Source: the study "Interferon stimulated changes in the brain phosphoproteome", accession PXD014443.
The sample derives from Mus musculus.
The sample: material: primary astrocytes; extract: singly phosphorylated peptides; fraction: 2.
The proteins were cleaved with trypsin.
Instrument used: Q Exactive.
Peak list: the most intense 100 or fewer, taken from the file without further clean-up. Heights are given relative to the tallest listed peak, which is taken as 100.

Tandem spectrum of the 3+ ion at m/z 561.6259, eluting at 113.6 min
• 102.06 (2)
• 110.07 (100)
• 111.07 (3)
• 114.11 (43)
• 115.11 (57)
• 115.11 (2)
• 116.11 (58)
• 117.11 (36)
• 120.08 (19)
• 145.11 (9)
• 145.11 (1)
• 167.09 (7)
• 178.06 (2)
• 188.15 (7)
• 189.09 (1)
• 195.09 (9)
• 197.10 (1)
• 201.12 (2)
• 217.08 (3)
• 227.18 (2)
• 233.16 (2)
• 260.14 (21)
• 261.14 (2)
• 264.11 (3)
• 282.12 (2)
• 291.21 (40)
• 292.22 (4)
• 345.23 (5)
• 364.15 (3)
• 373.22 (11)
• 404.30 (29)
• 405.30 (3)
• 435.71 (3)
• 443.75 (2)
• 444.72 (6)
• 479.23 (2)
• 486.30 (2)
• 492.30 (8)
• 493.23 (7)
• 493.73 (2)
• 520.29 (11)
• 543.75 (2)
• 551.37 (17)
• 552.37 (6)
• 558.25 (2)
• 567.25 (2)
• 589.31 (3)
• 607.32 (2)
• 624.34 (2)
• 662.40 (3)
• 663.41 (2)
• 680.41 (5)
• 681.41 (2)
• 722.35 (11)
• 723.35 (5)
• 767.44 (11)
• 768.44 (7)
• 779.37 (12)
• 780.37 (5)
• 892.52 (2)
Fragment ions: 291.21 y1 +K(itraq4), 404.30 y2 +L, 551.37 y3 +F, 680.41 y4 +E, 767.44 y5 +S, 260.14 b1 +(itraq4)-D, 373.22 b2 +L, 520.29 b3 +F, 607.32 b4 +S, 722.35 b5 +D, 779.37 b6 +G, 662.40 y4-18, 443.75 y6-18^2, 589.31 b4-18, 493.23 b8-18^2, 345.23 a2, 492.30 a3, 167.09 GH-28 internal, 189.09 SE-28 internal, 195.09 GH internal, 217.08 SE internal, 264.11 GHS-18 internal, 282.12 GHS internal, 364.15 SEF internal, 102.06 E immonium, 110.07 H immonium, 120.08 F immonium, 145.11 cleaved tag, 114.11 tag reporter, 115.11 tag reporter, 115.11 tag reporter, 116.11 tag reporter, 117.11 tag reporter, 111.07 H immonium iso1, 261.14 b1 iso1, 292.22 y1 iso1, 405.30 y2 iso1, 493.73 b8-18^2 iso1, 552.37 y3 iso1, 663.41 y4-18 iso1, 681.41 y4 iso1, 723.35 b5 iso1, 768.44 y5 iso1, 780.37 b6 iso1
Putative IDs: {"(itraq4)-DLFSDGHSEFLK(itraq4)": 0.99}
Explained intensity: 94%; Taxon: Mus musculus; Measured neutral mass: 1681.856 Da